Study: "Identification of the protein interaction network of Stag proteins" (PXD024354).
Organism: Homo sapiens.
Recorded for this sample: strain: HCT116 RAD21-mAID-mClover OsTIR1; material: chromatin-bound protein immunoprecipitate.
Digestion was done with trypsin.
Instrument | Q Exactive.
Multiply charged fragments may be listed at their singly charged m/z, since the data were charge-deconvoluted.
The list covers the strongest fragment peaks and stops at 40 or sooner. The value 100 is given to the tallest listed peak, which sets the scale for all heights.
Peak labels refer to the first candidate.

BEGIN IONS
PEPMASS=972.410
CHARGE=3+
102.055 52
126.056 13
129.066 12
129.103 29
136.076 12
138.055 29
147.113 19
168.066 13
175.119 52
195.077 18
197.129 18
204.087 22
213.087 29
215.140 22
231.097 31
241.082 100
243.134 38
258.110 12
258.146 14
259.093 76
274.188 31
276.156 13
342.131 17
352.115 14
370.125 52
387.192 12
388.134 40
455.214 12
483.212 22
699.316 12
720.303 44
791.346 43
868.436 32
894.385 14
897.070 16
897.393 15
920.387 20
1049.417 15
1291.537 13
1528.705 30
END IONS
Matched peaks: 102.06 is a1, 129.07 is int. AG, 129.10 is y1-18, 147.11 is y1, 215.14 is int. EL-28, 231.10 is a2, 241.08 is b2-18, 243.13 is int. EL, 258.11 is int. EAG, 258.15 is y2-18, 259.09 is b2, 276.16 is y2, 370.13 is b3-18, 387.19 is y3-18, 388.13 is b3, 483.21 is b4-18, 720.30 is y6, 791.35 is y7, 920.39 is y8, 1049.42 is y9, 1291.54 is y11
Proposed peptide: EEELEETGNQHNDVEIEEAGEEEEK
Estimated probability: 90%
Chemical formula: C117H179N31O56 | Cleavages seen: 9 of 24 | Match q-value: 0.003 | Protein: Pinin (PNN, Q9H307) | Location: 316-340 | Protein's organism: Homo sapiens | Precursor neutral mass: 2914.208 Da | Residues the ladder does not order: L4-V14, E15-I16, G20-E23